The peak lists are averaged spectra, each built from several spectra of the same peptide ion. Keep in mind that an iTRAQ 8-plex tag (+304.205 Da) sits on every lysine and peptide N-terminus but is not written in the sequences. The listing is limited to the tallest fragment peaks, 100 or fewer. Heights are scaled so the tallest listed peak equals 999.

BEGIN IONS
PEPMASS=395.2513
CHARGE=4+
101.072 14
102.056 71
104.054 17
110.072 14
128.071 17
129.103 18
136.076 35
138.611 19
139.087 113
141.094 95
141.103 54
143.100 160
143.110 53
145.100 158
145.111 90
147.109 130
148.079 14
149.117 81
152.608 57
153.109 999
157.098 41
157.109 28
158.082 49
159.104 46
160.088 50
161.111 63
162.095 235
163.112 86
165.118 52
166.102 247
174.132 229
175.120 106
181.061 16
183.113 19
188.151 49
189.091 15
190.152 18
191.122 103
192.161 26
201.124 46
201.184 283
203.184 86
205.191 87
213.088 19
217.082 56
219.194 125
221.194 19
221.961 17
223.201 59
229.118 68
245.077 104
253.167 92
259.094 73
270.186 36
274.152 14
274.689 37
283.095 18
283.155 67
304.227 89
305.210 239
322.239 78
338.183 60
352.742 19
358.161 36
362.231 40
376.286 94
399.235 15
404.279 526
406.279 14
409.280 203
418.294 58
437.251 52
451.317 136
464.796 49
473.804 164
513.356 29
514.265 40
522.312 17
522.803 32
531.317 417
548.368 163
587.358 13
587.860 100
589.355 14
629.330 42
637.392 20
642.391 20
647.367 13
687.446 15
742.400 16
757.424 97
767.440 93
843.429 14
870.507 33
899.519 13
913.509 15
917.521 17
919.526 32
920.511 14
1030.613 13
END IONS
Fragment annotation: 102.06: Imm-E | 274.69: y2^2 | 305.21: whole tag | 352.74: y3^2 | 358.16: int(IDE) | 376.29: a1 | 399.24: int(ELR) | 404.28: b1 | 409.28: y4^2 | 451.32: y1 | 464.80: y5-H2O^2 | 473.80: y5^2 | 514.27: int(DELR) | 522.31: y6-H2O^2 | 522.80: y6-NH3^2 | 531.32: y6^2 | 548.37: y2 | 587.86: y7^2 | 687.45: y3-NH3 | 1030.61: b6
Possible identities:
  VIDELRPK [99%]
Mods: only the fixed ones
Molecular formula: C57[13C]14H124N18[15N]2O19
Explained intensity: 29%
Protein match: ATP-dependent RNA helicase SrmB (srmB, P21507)
Residues: 375-382
Order not shown by the fragments: none

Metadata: The sample analysed here came from Escherichia coli. The peptide ions were fragmented by HCD.